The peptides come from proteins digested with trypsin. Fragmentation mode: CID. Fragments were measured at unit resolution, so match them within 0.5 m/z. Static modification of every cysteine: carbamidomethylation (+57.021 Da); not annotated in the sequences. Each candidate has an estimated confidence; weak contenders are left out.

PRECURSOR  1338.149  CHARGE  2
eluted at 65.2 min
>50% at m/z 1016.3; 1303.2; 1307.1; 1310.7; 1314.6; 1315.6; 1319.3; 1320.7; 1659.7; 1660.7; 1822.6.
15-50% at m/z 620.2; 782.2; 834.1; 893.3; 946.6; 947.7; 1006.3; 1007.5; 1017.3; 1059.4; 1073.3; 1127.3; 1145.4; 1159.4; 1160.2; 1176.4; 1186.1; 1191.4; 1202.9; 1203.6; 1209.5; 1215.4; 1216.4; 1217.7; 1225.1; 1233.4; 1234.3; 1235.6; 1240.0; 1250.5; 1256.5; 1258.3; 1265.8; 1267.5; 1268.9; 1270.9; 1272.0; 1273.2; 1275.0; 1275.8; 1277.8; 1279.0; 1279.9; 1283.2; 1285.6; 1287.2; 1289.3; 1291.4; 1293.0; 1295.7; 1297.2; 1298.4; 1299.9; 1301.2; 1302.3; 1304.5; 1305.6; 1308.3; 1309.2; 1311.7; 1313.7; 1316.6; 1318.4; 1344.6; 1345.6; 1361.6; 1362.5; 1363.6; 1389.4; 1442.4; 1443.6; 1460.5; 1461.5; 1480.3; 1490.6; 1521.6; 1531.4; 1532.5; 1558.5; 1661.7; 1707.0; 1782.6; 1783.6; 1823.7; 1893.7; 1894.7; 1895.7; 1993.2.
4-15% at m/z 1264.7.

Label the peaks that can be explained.
620.2,y6
893.3,y9
1006.3,y10
1176.4,y12
1233.4,y13
1361.6,y14
1460.5,y15
1659.7,y18
1822.6,y19
1893.7,y20
1202.9,y25^2
782.2,b8
1016.3,b10
1073.3,b11
1215.4,b13
1314.6,b14
1159.4,y12-NH3
1127.3,b12-NH3
1007.5,y10 M+1
1017.3,b10 M+1
1234.3,y13 M+1
1315.6,b14 M+1
1461.5,y15 M+1
1660.7,y18 M+1
1823.7,y19 M+1
1894.7,y20 M+1

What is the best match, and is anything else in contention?
GVNPDEAVAYGAAVQGGILSGEGGEETK (0.99)

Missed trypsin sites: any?
No.

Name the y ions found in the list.
y6, y9, y10, y12, y13, y14, y15, y18, y19, y20 and y25.